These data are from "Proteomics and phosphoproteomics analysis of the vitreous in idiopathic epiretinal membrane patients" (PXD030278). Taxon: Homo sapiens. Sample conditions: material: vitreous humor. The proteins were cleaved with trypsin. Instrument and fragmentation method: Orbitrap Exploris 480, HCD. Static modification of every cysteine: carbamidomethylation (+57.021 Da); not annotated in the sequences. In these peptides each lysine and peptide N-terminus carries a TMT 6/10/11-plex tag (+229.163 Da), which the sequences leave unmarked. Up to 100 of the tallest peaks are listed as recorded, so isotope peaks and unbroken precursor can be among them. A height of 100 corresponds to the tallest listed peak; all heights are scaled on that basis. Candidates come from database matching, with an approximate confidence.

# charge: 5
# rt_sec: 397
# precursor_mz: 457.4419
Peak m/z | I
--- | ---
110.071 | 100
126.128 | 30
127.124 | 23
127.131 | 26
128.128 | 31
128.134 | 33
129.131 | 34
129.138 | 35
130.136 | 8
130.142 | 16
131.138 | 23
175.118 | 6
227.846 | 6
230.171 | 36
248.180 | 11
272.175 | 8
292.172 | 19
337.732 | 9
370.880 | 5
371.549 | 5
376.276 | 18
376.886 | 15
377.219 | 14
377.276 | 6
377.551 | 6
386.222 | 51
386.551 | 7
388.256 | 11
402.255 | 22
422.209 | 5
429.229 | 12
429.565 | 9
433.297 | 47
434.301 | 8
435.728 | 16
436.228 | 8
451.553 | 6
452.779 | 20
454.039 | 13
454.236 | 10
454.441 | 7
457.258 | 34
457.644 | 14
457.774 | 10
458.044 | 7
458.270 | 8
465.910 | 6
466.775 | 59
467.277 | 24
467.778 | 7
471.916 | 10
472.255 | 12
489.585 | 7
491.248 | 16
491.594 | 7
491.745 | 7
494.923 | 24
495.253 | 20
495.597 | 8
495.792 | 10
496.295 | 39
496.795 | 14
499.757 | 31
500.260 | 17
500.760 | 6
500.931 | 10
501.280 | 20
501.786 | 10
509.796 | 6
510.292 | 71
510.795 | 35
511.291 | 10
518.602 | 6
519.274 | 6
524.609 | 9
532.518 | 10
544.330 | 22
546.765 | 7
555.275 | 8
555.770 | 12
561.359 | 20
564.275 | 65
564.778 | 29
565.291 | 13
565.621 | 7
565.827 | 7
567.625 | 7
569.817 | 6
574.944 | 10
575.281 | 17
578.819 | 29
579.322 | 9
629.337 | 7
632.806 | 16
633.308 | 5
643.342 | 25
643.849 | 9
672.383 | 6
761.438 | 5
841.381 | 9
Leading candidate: SKEESHEQSAEQGK and a sodium ion in place of a proton (+21.982 Da), position not fixed by the fragments
Reliability: probable, 90%
Not ruled out: none found
From protein: SPARC-like protein 1 (SPARCL1, Q14515)
Measured neutral mass: 2282.173 Da
Ions assigned:
- immonium H, 110.07
- tag reporter, 126.13
- tag reporter, 127.12
- tag reporter, 127.13
- tag reporter, 128.13
- tag reporter, 128.13
- tag reporter, 129.13
- tag reporter, 129.14
- tag reporter, 130.14
- tag reporter, 130.14
- tag reporter, 131.14
- cleaved tag, 230.17
- b2++, 337.73
- y1, 376.28
- y1 M+1, 377.28
- b6+++, 386.22
- b3++, 402.26
- y9+++, 422.21
- b7+++, 429.23
- b7+++ M+1, 429.57
- y2, 433.30
- y2 M+1, 434.30
- y6++, 435.73
- y6++ M+1, 436.23
- precursor-NH3^5, 454.04
- precursor-NH3^5 M+1, 454.24
- precursor-NH3^5 M+2, 454.44
- b4++, 466.78
- b4++ M+1, 467.28
- b4++ M+2, 467.78
- b8+++, 471.92
- b8+++ M+1, 472.26
- y7-NH3++, 491.25
- y7++, 499.76
- y7++ M+1, 500.26
- y7++ M+2, 500.76
- b9+++, 500.93
- b5-H2O++, 501.28
- b5-H2O++ M+1, 501.79
- b5++, 510.29
- b5++ M+1, 510.80
- b10+++, 524.61
- y3-NH3, 544.33
- y8-H2O++, 555.28
- y8-NH3++, 555.77
- y3, 561.36
- y8++, 564.28
- y8++ M+1, 564.78
- b6-H2O++, 569.82
- b11+++, 574.94
- b11+++ M+1, 575.28
- b6++, 578.82
- b6++ M+1, 579.32
- y9++, 632.81
- y9++ M+1, 633.31
- b7++, 643.34
- b7++ M+1, 643.85